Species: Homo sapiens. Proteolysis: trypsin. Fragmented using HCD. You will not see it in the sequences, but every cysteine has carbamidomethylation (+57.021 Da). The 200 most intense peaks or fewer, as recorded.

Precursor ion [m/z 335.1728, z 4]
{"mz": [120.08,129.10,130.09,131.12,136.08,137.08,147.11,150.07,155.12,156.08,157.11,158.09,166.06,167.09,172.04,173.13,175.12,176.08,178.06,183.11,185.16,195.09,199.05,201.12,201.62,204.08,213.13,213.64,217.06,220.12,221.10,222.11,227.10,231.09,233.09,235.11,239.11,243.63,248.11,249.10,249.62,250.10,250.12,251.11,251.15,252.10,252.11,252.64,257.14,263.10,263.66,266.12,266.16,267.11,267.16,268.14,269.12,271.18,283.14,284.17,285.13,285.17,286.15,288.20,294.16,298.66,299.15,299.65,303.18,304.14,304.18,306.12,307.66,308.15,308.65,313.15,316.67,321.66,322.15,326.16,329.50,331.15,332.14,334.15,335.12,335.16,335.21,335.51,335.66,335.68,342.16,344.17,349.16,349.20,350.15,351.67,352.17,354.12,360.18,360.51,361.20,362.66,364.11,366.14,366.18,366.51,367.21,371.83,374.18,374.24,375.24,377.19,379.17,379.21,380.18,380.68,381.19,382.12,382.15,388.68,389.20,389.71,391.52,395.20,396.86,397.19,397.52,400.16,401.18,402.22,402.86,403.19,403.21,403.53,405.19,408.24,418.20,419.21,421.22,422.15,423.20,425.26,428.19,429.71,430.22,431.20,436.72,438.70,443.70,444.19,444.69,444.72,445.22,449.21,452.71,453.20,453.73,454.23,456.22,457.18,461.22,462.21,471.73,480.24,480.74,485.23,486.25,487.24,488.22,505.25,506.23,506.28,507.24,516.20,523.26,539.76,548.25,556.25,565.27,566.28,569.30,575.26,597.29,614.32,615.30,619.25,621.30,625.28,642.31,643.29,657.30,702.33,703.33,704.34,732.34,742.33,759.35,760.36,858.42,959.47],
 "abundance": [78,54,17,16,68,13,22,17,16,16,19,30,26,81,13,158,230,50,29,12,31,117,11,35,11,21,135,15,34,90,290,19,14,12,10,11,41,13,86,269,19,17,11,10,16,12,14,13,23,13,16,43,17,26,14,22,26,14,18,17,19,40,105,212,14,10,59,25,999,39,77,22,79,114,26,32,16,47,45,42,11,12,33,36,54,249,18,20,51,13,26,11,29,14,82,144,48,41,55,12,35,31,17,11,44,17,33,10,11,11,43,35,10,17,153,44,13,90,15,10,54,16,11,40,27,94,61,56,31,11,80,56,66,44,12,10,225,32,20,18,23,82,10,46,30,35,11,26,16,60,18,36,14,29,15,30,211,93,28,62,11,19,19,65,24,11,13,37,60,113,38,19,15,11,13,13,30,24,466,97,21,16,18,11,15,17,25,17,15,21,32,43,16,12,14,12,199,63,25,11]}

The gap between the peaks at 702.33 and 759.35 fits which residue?
The spacing of 57.02 matches glycine (G), whose residue mass is 57.02.

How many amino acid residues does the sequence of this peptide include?
11 residues.

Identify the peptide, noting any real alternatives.
LQHTVGHFDQR (99%)

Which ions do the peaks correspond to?
imm F (120.08) | y(1)-H2O (157.11) | y(1)-NH3 (158.09) | y(1) (175.12) | y(4)++ (283.14) | y(2)-H2O (285.17) | y(2)-NH3 (286.15) | int(VGH) (294.16) | y(2) (303.18) | y(2) iso1 (304.18) | int(GHF) (342.16) | y(5)++ (351.67) | y(5)++ iso1 (352.17) | b(3)-H2O (361.20) | y(9)+++ (366.18) | y(9)+++ iso1 (366.51) | b(3) (379.21) | y(6)++ (380.18) | y(6)++ iso1 (380.68) | int(HTVG) (395.20) | int(HFD) (400.16) | y(3)-NH3 (401.18) | y(3) (418.20) | y(3) iso1 (419.21) | y(7)++ (429.71) | y(7)++ iso1 (430.22) | int(GHFD) (457.18) | y(8)++ (480.24) | y(8)++ iso1 (480.74) | y(9)-H2O++ (539.76) | y(4)-NH3 (548.25) | y(4) (565.27) | y(4) iso1 (566.28) | y(5) (702.33) | y(5) iso1 (703.33) | y(5) iso2 (704.34) | y(6)-NH3 (742.33) | y(6) (759.35) | y(6) iso1 (760.36) | y(7) (858.42) | y(8) (959.47)

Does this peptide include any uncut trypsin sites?
The peptide contains none.

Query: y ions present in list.
y1, y2, y3, y4, y5, y6, y7, y8 and y9.